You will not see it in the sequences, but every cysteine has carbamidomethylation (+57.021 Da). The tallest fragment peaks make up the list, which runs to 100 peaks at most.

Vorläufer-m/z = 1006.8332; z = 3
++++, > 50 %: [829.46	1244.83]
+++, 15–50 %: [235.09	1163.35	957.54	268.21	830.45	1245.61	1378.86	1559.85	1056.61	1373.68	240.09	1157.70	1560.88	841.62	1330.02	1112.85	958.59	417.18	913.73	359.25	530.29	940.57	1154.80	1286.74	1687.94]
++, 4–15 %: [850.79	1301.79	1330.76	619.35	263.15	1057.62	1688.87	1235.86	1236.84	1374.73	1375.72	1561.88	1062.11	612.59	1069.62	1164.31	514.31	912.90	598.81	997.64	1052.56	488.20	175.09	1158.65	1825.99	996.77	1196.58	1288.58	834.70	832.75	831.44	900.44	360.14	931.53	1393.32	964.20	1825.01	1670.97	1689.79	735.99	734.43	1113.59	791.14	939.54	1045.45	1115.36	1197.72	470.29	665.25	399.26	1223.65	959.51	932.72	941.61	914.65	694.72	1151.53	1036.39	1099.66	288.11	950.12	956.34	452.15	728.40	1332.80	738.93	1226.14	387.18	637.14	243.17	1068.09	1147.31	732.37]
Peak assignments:
- y7, 829.46
- y21(2+), 1244.83
- a2, 235.09
- y20(2+), 1163.35
- y8, 957.54
- y7 isotope, 830.45
- y13, 1559.85
- y9, 1056.61
- y12, 1373.68
- y10, 1157.70
- y13 isotope, 1560.88
- y23(2+) or b23(2+), 1330.02
- y19(2+), 1112.85
- y8 isotope, 958.59
- b4, 417.18
- y3, 359.25
- b5, 530.29
- y11, 1286.74
- y14, 1687.94
- b12, 1330.76
- y5, 619.35
- b2, 263.15
- y9 isotope, 1057.62
- y14 isotope, 1688.87
- y21-H2O(2+), 1235.86
- y12 isotope, 1374.73
- y18(2+), 1062.11
- y15(2+), 912.90
- y4, 488.20
- y1, 175.09
- y10 isotope, 1158.65
- y15 isotope, 1825.99
- y15, 1825.01
- y8-H2O or y16-H2O(2+), 939.54
- y4-H2O, 470.29
- b4-H2O, 399.26
- y2, 288.11
- y6, 732.37
Peptide candidates:
* DFPGIYTTINAHQWSETVQPIMEALR with an M+1 precursor [0.55]
* DFPGIYTTINAHQ[Deamidated]WSETVQPIMEALR [0.20]
* DFPGIYTTIN[Deamidated]AHQWSETVQPIMEALR [0.10]
Protein match: COP9 signalosome complex subunit 8 (COPS8, Q99627) | Residues: 85-110 | Protein's organism: Homo sapiens | Neutral mass: 3017.478 Da (M+1 peak)

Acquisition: Sample: Homo sapiens. Enzyme used for proteolysis: trypsin. MS/MS on Orbitrap Fusion Lumos, fragmentation by HCD. The fragment scans are low resolution (about ±0.5 m/z).